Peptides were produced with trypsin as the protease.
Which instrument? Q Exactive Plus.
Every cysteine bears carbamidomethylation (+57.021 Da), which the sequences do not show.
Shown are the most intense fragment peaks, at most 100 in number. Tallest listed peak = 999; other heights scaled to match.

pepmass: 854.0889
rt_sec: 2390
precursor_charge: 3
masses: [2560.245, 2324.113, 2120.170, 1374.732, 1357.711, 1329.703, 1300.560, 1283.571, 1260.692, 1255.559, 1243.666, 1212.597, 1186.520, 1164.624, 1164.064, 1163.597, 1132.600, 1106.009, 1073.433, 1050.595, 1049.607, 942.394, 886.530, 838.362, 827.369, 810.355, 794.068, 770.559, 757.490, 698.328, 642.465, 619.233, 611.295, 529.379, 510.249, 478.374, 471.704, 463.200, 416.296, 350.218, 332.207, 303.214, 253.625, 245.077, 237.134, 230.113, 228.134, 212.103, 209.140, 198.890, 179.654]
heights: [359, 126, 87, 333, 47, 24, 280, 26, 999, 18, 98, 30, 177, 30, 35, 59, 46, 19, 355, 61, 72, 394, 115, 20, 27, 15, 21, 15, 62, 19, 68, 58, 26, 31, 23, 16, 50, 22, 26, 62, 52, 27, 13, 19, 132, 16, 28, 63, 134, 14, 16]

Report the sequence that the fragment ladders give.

Since the precursor at m/z 854.0889 has charge 3+, its neutral mass is 2559.245 Da.

Series: y; read from: C-terminus; start: water plus a proton (19.018):
y2 303.214: +284.196 = tentatively K + R, order unknown
y3 416.296: +113.082 = L/I
y4 529.379: +113.083 = L/I
y5 642.465: +113.086 = L/I
y6 757.490: +115.025 = D
y7 886.530: +129.040 = E
y(n) 1260.692: +374.162 = a stretch of undetermined residues
y(n) 1374.732: +114.040 = N
y(n) 2324.113: +949.381 = a stretch of undetermined residues
What remains between the final y ion and the whole peptide (MH+)? 236.14 = tentatively H + V, order unknown

The b series goes from the N-terminus, and its starting value is a proton (1.007):
b2 237.134: +236.127 = tentatively H + V, order unknown
b3 350.218: +113.084 = L/I
b4 510.249: +160.031 = C(+57.02)
b5 611.295: +101.046 = T
b6 698.328: +87.033 = S
b7 827.369: +129.041 = E
b8 942.394: +115.025 = D
b9 1073.433: +131.039 = M
b10 1186.520: +113.087 = L/I
b11 1300.560: +114.040 = N

Putting the steps together: [236.127]LCTSEDMLN[374.162]EDLLL[284.196]. This is not a full sequence. Read L as L or I.

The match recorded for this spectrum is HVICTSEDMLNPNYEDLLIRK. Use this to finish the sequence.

236.127 = HV (calculated 236.127)
374.162 = PNY (calculated 374.159)
284.196 = RK (calculated 284.196)
Calculated mass 2559.246 Da; observed 2559.245 Da.

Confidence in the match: firm
Ion assignments:
a2	209.140
NP internal	212.103
LN internal	228.134
b2	237.134
ED internal	245.077
y2	303.214
b3-H2O	332.207
b3	350.218
y3	416.296
b8²⁺	471.704
b4	510.249
y4	529.379
b5	611.295
PNYED internal	619.233
y5	642.465
b6	698.328
y6	757.490
b7	827.369
y7	886.530
b8	942.394
b9	1073.433
y18²⁺	1106.009
b10	1186.520
y10-NH3	1243.666
y10	1260.692
b11	1300.560
y11-NH3	1357.711
y11	1374.732
y19	2324.113
p	2560.245